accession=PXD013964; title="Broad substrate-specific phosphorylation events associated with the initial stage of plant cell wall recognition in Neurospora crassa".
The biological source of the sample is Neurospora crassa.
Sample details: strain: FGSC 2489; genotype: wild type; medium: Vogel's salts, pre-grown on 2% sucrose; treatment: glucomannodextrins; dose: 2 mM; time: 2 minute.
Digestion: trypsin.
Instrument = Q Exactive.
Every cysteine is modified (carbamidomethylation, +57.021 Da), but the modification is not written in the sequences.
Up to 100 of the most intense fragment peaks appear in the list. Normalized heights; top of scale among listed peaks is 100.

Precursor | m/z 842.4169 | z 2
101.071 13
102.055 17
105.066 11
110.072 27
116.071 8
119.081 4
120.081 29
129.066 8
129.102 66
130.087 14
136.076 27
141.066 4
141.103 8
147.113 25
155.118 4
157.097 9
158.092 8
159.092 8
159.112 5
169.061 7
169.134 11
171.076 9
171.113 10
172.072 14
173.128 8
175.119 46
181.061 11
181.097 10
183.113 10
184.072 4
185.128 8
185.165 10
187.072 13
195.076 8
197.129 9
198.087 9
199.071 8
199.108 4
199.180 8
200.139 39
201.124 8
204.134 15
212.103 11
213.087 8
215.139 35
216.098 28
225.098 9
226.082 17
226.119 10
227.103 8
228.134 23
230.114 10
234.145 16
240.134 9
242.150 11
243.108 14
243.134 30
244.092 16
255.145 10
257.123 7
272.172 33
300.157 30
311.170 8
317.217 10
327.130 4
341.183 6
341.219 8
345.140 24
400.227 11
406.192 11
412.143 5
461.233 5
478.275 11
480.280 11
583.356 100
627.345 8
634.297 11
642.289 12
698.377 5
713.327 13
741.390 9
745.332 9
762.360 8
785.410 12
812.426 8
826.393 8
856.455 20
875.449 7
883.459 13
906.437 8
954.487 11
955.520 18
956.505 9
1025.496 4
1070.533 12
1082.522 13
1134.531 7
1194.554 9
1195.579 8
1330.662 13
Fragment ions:
102.055	immonium E
120.081	immonium F
129.102	y1-H2O
130.087	y1-NH3
136.076	immonium Y
147.113	y1
204.134	y2
215.139	a2
243.134	b2
257.123	AAN internal
300.157	b3
317.217	y3
480.280	y4
627.345	y5
634.297	y12-H2O 2+
741.390	y6
812.426	y7
883.459	y8
954.487	y9
Call: IEGVDDTAAANFYLGK, probability 0.99
Calculated mass: 1682.8152 Da; Precursor error: +2.4 ppm; Intensity explained: 27%; Taxon: Neurospora crassa; Order taken from the database: I1-E2, V4-T7